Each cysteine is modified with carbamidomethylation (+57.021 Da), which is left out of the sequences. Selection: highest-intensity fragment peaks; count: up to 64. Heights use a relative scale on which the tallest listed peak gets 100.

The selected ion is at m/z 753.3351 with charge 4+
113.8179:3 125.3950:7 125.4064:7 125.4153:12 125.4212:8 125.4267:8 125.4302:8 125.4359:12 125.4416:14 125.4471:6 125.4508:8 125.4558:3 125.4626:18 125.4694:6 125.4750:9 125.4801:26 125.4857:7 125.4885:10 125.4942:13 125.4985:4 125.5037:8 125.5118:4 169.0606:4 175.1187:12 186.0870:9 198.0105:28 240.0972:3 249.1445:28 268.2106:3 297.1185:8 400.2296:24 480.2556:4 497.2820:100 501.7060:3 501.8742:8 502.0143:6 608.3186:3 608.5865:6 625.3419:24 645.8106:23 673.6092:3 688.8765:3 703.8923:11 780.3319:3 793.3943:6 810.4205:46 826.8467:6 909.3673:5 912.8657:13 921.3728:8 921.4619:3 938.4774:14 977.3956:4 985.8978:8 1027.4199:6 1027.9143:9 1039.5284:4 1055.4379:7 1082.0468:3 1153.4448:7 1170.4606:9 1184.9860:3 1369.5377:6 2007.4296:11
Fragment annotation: 175.1187 y1+ +R | 400.2296 y3+ +PQ | 497.2820 y4+ +P | 249.1445 y4++ | 625.3419 y5+ +Q | 810.4205 y7+ +GQ | 938.4774 y8+ +Q | 1039.5284 y9+ +T | 1055.4379 b9+ | 1170.4606 b10+ +D | 921.3728 b16++ | 985.8978 b17++ +E | 480.2556 y4-NH3+ | 608.3186 y5-NH3+ | 793.3943 y7-NH3+ | 780.3319 b7-NH3+ | 909.3673 b8-NH3+ | 1153.4448 b10-NH3+ | 826.8467 b14-NH3++ | 912.8657 b16-NH3++ | 977.3956 b17-NH3++ | 1027.4199 b18-H2O++ | 1027.9143 b18-NH3++ | 186.0870 QG internal
Peptide: QPREDGNEEDKENQGDETQGQQPPQR at M+1
Estimated probability: 90%
Not ruled out: n/a
Explained intensity: 52%
Backbone bonds with an ion: 10 of 25
Source protein: Y-box-binding protein 1 (YBX1, P67809)
Neutral mass: 3009.311 Da (M+1 peak)

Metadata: The sample was obtained from Homo sapiens. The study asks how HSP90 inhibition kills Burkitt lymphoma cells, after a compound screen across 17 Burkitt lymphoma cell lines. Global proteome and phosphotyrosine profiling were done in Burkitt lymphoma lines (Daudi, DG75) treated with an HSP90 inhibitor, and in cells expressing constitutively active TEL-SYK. Conditions of this sample: material: Burkitt lymphoma cells; extract: whole proteome; method: Q Exactive LC-MS/MS. The peptides result from digestion with trypsin. Which fragmentation method? HCD.